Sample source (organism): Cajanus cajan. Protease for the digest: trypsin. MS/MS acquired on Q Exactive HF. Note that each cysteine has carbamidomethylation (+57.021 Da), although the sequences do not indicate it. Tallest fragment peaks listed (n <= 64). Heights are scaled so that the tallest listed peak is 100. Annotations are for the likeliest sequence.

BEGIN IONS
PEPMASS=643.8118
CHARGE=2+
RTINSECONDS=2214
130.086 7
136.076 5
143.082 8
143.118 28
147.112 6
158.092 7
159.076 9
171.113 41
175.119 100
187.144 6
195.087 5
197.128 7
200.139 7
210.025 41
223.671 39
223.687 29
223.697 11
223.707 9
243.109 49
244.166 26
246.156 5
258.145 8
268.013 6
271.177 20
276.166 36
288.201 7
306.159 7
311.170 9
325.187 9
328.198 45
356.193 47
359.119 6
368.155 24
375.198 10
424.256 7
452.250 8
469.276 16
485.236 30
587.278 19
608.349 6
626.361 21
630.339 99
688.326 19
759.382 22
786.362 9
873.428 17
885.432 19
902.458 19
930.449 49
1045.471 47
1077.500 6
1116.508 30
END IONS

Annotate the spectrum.
175.119 y1 +R
306.159 y2 +M
630.339 y5 +PVQ
759.382 y6 +E
873.428 y7 +N
930.449 y8 +G
1045.471 y9 +D
1116.508 y10 +A
171.113 b2 +VA
158.092 y1-NH3
143.118 a2
325.187 internal PVQ

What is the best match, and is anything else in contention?
VAADGNEPVQMR
Chance of being right: 0.99

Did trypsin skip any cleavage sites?
It has none.

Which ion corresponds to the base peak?
The peak at m/z 175.119 is y1: the last residue (R), charge 1+.

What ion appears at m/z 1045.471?
The m/z 1045.471 peak is y9, meaning the last 9 residues (DGNEPVQMR), charge 1+.

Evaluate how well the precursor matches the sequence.
By calculation the m/z is 643.8115, which means an error of +0.4 ppm.